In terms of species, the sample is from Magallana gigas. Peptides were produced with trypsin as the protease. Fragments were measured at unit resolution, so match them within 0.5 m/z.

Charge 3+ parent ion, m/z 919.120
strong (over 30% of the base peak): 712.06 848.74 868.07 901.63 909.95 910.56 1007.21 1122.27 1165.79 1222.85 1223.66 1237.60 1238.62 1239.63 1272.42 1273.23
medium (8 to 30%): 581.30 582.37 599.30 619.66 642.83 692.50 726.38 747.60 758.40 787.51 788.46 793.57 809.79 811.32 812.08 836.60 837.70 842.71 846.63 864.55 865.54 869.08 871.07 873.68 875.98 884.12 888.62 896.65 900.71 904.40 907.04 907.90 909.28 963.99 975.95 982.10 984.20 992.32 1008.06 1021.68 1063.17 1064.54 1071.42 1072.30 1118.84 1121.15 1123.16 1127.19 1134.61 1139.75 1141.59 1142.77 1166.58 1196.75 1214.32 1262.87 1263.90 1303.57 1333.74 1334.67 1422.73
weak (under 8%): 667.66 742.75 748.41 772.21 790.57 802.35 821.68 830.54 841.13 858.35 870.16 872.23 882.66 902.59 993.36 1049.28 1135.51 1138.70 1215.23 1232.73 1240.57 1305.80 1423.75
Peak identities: 692.50 (y6) | 793.57 (y7) | 864.55 (y8) | 992.32 (y9) | 1139.75 (y10) | 1196.75 (y11) | 1422.73 (y13) | 712.06 (y13++) | 747.60 (y14++) | 811.32 (y15++) | 868.07 (y16++) | 1007.21 (y18++) | 1071.42 (y19++) | 1122.27 (y20++) | 1165.79 (y21++) | 1222.85 (y22++) | 1272.42 (y23++) | 848.74 (y23+++) | 1021.68 (b9) | 1134.61 (b10) | 1333.74 (b12) | 667.66 (b12++) | 882.66 (b16++) | 982.10 (b18++) | 802.35 (y15-H2O++) | 726.38 (b7-NH3) | 993.36 (y9 13C) | 1135.51 (b10 13C) | 1334.67 (b12 13C) | 1423.75 (y13 13C)
ID: LVVNSTEYDIKAPEGFQATTSEDLK (confidence 0.90)
Calculated mass: 2754.3600 Da
Share of listed intensity explained: 38%
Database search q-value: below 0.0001
Stretches of unproven order: L1-V2, Y8-D9, P13-E14, T20-K25